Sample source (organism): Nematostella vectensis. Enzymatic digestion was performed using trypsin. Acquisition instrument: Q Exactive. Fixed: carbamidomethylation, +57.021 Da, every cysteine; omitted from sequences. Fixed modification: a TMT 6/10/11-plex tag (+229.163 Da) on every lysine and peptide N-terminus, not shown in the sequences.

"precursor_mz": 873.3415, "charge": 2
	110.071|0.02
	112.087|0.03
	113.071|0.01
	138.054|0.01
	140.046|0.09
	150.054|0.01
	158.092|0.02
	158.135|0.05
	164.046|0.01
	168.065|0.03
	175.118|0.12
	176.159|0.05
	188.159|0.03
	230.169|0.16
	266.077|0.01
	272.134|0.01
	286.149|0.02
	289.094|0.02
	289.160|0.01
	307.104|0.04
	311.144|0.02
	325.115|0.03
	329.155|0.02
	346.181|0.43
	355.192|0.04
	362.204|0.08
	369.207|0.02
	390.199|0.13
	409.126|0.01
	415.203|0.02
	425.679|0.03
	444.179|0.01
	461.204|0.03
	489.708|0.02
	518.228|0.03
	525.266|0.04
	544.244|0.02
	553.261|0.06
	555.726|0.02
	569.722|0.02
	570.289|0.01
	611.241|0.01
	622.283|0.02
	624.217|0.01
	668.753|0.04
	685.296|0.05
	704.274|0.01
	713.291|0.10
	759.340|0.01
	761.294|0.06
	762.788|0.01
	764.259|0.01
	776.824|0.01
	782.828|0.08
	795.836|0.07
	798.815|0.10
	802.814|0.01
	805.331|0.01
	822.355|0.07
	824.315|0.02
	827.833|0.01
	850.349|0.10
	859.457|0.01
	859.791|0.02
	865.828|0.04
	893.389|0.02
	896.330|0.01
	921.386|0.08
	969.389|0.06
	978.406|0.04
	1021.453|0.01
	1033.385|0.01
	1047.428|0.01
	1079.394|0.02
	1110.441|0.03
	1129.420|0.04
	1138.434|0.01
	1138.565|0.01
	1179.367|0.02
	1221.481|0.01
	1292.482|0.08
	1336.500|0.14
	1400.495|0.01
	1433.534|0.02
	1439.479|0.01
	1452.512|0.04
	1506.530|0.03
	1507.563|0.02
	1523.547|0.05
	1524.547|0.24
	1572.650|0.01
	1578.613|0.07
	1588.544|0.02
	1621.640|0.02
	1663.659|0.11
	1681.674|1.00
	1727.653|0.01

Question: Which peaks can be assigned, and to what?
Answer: 175.118 is y1 +R; 289.160 is y2 +N; 346.181 is y3 +G; 461.204 is y4 +D; 896.330 is y8; 1033.385 is y9 +H; 390.199 is b1 +C; 553.261 is b2 +Y; 713.291 is b3 +C; 850.349 is b4 +H; 921.386 is b5 +A; 978.406 is b6 +G; 489.708 is b6(2+); 1138.434 is b7 +C; 569.722 is b7(2+); 1400.495 is b9 +M(ox)D; 158.092 is y1-17; 272.134 is y2-17; 329.155 is y3-17; 444.179 is y4-17; 544.244 is y5-64; 704.274 is y6-64; 761.294 is y7-64; 969.389 is y9-64; 1129.420 is y10-64; 1292.482 is y11-64; 1221.481 is b8-64; 1336.500 is b9-64; 1507.563 is b11-64; 362.204 is a1; 525.266 is a2; 685.296 is a3; 822.355 is a4; 893.389 is a5; 1110.441 is a7; 289.094 is internal AGC; 110.071 is Imm-H; 112.087 is Imm-R-17; 230.169 is whole tag

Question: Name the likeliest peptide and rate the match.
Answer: CYCHAGCM(ox)DGNR
ID confidence: 0.99